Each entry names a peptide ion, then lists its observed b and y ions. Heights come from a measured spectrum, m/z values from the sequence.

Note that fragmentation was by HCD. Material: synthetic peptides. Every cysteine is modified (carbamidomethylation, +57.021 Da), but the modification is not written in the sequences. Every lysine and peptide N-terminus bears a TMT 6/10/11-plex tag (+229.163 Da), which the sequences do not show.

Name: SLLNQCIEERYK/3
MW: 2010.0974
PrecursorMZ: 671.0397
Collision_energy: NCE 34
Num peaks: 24
317.202 41 b1
348.224 59 y3²⁺
376.276 51 y1
412.745 100 y4²⁺
430.286 53 b2
477.266 8 y5²⁺
533.808 10 y6²⁺
539.339 55 y2
543.370 51 b3
613.824 14 y7²⁺
657.413 43 b4
677.853 6 y8²⁺
695.440 8 y3
734.874 33 y9²⁺
736.890 25 b10²⁺
785.472 31 b5
791.416 39 y10²⁺
818.422 12 b11²⁺
824.483 6 y4
847.958 35 y11²⁺
945.503 22 b6
953.525 8 y5
1058.587 10 b7
1187.629 16 b8

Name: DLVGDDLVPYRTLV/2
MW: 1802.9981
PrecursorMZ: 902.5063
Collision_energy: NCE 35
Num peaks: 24
231.170 5 y2
345.197 100 b1
458.281 66 b2
488.319 6 y4
557.350 43 b3
614.371 8 b4
651.382 2 y5
729.398 36 b5
730.411 17 y13²⁺
736.901 8 b11²⁺
748.435 42 y6
787.425 4 b12²⁺
843.967 5 b13²⁺
844.425 76 b6
847.504 8 y7
957.509 33 b7
960.588 47 y8
1056.578 31 b8
1075.615 24 y9
1190.642 3 y10
1247.663 16 y11
1316.694 1 b10
1346.731 7 y12
1459.816 8 y13

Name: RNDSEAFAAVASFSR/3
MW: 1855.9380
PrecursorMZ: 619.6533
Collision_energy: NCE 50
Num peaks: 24
175.119 82 y1
193.639 10 b1²⁺
250.661 15 b2²⁺
262.151 9 y2
308.174 100 b3²⁺
351.690 17 b4²⁺
386.271 13 b1
409.219 5 y3
416.212 68 b5²⁺
451.730 31 b6²⁺
496.251 18 y4
500.314 4 b2
525.264 16 b7²⁺
560.783 13 b8²⁺
567.289 22 y5
596.301 6 b9²⁺
615.341 23 b3
666.357 11 y6
702.373 8 b4
737.394 11 y7
808.431 6 y8
831.416 30 b5
902.453 12 b6
1049.521 4 b7

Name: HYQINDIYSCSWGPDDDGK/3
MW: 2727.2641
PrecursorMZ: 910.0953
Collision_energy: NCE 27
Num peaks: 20
376.276 34 y1
433.297 32 y2
438.219 31 y6²⁺
466.730 30 y7²⁺
500.756 91 b6²⁺
548.324 24 y3
557.298 32 b7²⁺
638.830 19 b8²⁺
658.351 8 b3
663.351 24 y4
682.346 14 b9²⁺
762.361 10 b10²⁺
805.877 9 b11²⁺
875.431 68 y6
932.452 100 y7
1000.505 11 b6
1113.589 21 b7
1118.532 11 y8
1205.564 15 y9
1276.652 13 b8

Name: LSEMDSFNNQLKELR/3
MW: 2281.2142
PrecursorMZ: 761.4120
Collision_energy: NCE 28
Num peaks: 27
175.119 21 y1
288.203 41 y2
343.254 17 b1
387.755 2 y4²⁺
417.246 3 y3
430.286 4 b2
444.297 4 y5²⁺
508.327 4 y6²⁺
559.329 10 b3
565.348 5 y7²⁺
622.370 3 y8²⁺
690.369 6 b4
695.904 3 y9²⁺
739.420 100 y10²⁺
774.503 3 y4
796.933 5 y11²⁺
805.396 40 b5
862.454 9 y12²⁺
887.588 2 y5
892.428 7 b6
926.975 3 y13²⁺
933.495 6 b12²⁺
970.491 21 y14²⁺
998.017 30 b13²⁺
1039.497 3 b7
1054.559 17 b14²⁺
1153.540 2 b8

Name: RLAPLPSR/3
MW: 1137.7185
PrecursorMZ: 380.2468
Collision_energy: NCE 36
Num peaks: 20
175.119 57 y1
180.106 8 y3²⁺
193.639 51 b1²⁺
250.181 9 b2²⁺
262.151 10 y2
285.174 4 y5²⁺
285.700 31 b3²⁺
334.226 44 b4²⁺
359.204 100 y3
386.271 8 b1
390.768 45 b5²⁺
439.295 5 b6²⁺
472.288 20 y4
482.811 7 b7²⁺
499.355 3 b2
569.341 45 y5
640.378 11 y6
667.445 3 b4
753.462 8 y7
780.529 8 b5

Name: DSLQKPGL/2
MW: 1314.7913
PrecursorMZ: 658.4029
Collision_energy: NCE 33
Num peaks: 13
286.176 9 y3
345.197 23 b1
432.229 7 b2
515.818 100 b5²⁺
545.313 9 b3
564.345 4 b6²⁺
592.856 13 b7²⁺
643.434 14 y4
673.372 12 b4
771.493 6 y5
884.577 3 y6
971.609 12 y7
1030.630 4 b5